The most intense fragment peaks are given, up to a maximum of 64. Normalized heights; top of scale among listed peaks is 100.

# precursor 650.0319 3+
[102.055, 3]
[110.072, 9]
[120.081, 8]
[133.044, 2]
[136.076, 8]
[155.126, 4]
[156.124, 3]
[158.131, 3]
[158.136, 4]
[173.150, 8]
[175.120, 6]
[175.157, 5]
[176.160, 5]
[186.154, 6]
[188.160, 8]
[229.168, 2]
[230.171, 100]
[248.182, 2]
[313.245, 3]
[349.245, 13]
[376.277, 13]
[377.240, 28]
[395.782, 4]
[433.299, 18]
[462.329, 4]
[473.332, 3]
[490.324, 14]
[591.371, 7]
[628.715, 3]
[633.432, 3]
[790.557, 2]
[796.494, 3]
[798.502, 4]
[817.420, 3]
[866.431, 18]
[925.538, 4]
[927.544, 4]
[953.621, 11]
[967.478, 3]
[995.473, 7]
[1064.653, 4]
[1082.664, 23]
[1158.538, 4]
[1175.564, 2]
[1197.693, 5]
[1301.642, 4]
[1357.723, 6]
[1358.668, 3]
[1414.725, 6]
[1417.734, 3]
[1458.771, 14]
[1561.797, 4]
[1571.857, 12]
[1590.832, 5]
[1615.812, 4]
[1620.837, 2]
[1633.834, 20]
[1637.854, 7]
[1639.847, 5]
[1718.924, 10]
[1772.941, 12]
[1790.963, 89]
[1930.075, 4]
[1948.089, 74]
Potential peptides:
1) [TMT6plex]-FLTC[Carbamidomethyl]DEYK[TMT6plex]GK[TMT6plex]	confident
Chemical formula: C80[13C]12H145N16[15N]3O24S
Calculated mass: 1947.0744 Da
Precursor mass error: -0.3 ppm
Explained intensity: 59%
Bonds covered: 9 of 9
Measured neutral mass: 1947.074 Da
Marked peaks: 102.055 imm(E), 120.081 imm(F), 133.044 imm(C(cam)), 136.076 imm(Y), 230.171 whole tag, 349.245 a1, 376.277 y1, 377.240 b1, 395.782 y3++, 433.299 y2, 462.329 a2, 490.324 b2, 591.371 b3, 790.557 y3, 866.431 b5, 953.621 y4, 967.478 a6, 995.473 b6, 1064.653 y5-H2O, 1082.664 y5, 1158.538 b7, 1197.693 y6, 1357.723 y7, 1458.771 y8, 1571.857 y9, 1948.089 prec

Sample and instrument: Sampled organism(s): Homo sapiens. Enzyme: trypsin. Instrument used: Q Exactive HF-X. Charge deconvolution was applied to those fragments whose charge was readable.